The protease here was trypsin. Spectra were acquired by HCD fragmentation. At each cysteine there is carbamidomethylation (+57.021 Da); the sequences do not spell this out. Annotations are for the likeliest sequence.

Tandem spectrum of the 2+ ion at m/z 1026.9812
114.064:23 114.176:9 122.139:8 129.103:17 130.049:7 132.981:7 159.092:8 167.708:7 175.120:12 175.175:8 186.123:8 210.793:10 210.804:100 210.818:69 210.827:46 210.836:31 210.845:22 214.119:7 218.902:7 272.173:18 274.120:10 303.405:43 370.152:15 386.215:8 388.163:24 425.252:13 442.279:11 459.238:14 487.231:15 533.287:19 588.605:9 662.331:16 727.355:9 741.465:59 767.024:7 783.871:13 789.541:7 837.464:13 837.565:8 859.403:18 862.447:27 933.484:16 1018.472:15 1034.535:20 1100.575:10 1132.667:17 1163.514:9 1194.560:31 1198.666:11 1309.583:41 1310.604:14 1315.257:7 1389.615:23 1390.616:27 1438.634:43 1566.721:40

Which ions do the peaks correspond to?
- 159.092: Imm-W
- 175.120: y1+
- 272.173: y2+
- 274.120: b2+
- 370.152: b3-H2O+
- 386.215: y3+
- 388.163: b3+
- 459.238: a4+
- 487.231: b4+
- 533.287: y4+
- 662.331: y5+
- 783.871: y13++
- 859.403: b7+
- 862.447: y7+
- 933.484: y8+
- 1018.472: precursor-NH3++
- 1034.535: y9+
- 1194.560: y10+
- 1309.583: y11+
- 1438.634: y12+
- 1566.721: y13+

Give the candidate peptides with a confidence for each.
WSNVKEDCTASLEFNPR, 0.99

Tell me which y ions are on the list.
y1, y2, y3, y4, y5, y7, y8, y9, y10, y11, y12 and y13.

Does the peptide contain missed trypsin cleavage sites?
1, namely after K5.

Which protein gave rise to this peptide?
RE66761p (Tom70, Q8MT29), residues 145 to 161.

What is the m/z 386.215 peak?
mz=386.215; ion=y3+; description=the last 3 residues (NPR), charge 1+